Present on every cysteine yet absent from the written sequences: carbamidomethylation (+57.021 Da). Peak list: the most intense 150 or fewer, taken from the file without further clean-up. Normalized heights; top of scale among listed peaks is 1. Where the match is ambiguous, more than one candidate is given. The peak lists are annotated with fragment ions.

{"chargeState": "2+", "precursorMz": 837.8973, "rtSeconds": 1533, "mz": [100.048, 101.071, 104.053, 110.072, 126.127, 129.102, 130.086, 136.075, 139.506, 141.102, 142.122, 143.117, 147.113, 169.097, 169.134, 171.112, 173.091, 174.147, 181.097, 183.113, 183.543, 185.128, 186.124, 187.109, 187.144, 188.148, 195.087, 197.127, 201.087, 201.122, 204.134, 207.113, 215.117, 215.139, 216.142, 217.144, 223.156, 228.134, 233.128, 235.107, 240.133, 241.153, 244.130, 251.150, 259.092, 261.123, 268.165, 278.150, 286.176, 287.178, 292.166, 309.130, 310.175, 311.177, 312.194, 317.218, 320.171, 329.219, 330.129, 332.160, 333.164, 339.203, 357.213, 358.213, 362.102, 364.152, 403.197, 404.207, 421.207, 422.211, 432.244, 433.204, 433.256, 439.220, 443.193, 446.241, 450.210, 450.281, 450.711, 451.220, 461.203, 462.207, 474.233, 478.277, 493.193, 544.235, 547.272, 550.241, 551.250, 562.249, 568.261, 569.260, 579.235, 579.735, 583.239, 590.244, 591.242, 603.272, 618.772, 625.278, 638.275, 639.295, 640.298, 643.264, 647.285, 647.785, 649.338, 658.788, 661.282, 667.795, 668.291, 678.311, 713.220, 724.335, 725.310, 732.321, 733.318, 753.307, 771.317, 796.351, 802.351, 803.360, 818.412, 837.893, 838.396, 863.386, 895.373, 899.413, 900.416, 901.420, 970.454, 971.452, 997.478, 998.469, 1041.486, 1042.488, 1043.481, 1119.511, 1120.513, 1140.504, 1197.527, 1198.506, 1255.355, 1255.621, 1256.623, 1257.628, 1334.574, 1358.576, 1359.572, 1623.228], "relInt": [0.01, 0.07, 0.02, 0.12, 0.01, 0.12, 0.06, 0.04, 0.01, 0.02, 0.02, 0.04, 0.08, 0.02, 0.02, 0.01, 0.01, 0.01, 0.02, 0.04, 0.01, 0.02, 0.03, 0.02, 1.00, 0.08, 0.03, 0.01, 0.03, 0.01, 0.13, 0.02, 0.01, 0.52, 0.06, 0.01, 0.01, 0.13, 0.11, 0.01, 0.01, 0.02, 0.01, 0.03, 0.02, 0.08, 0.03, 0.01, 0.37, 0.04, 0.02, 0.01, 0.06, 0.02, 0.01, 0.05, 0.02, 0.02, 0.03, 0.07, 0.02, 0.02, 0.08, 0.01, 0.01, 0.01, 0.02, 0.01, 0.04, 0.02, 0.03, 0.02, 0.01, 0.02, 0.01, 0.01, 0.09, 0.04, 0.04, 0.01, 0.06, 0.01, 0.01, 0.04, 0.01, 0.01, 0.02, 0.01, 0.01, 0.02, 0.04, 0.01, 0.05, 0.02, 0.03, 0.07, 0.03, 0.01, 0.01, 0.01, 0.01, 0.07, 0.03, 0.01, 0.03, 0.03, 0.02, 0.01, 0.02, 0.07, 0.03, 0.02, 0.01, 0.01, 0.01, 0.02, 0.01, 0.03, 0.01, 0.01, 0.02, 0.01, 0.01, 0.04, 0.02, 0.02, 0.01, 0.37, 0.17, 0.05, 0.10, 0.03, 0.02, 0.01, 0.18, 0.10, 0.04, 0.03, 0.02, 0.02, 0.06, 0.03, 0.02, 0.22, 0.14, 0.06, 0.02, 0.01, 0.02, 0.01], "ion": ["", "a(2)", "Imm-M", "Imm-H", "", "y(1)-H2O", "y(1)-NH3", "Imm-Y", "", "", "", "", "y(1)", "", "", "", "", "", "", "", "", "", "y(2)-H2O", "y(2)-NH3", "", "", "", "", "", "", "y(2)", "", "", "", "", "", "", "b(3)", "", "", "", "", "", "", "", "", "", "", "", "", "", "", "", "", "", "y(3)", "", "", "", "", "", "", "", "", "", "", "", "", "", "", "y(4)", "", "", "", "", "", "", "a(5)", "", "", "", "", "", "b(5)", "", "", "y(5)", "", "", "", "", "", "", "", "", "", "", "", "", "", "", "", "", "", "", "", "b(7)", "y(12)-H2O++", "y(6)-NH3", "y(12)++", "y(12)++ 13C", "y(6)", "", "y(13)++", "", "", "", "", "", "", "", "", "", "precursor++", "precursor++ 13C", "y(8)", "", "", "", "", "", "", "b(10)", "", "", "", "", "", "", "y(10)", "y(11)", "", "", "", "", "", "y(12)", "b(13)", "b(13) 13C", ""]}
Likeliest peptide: GAVLHGNYGQMDDLGK
Confidence: confident
Other possibilities: none close
PTMs: none
Molecular formula: C71H111N21O24S
Calculated mass: 1673.7832 Da
Backbone bonds with an ion: 12 of 15
Protein: Transferrin receptor protein 1 (tfr1a, A0A1S3QWQ7)
Location: 229-244
Measured neutral mass: 1673.780 Da
Stretches of unproven order: G1-V3, G9-Q10

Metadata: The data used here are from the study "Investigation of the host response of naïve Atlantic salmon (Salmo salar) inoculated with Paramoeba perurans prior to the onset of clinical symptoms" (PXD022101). Sample: Salmo salar. The sample: material: blood serum. The protein sample was treated with trypsin for digestion. Peptides were fragmented with HCD and the spectra were recorded on Q Exactive.